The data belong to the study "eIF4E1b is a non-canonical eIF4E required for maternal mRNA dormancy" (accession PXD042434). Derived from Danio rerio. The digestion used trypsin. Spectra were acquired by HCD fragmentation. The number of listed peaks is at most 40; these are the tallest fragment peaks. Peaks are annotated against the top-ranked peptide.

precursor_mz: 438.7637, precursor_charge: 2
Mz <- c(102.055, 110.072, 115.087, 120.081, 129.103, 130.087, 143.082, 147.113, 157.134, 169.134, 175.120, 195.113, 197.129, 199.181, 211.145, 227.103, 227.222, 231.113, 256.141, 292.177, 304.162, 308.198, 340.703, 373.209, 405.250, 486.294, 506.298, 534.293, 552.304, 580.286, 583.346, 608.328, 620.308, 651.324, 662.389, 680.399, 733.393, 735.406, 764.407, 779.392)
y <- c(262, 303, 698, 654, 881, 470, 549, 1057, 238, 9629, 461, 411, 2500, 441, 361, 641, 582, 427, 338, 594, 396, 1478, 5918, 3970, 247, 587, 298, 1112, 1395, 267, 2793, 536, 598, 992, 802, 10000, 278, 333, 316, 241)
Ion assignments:
102.055,Imm-E
129.103,y1-H2O
130.087,y1-NH3
147.113,y1
169.134,a2
195.113,internal-PP
197.129,b2
211.145,internal-PL
227.103,internal-PE
292.177,y5(2+)
308.198,internal-PPL
340.703,y6(2+)
373.209,y3
405.250,internal-PPLP
486.294,y4
534.293,internal-PPLPE
583.346,y5
662.389,y6-H2O
680.399,y6
Proposed peptide: PVPPLPEK (99%)
Calculated mass: 875.5117 Da
Precursor mass error: +1.4 ppm
Backbone bonds with an ion: 5 of 7
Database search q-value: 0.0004
Neutral mass: 875.513 Da
Stretches of unproven order: P1-V2, P6-E7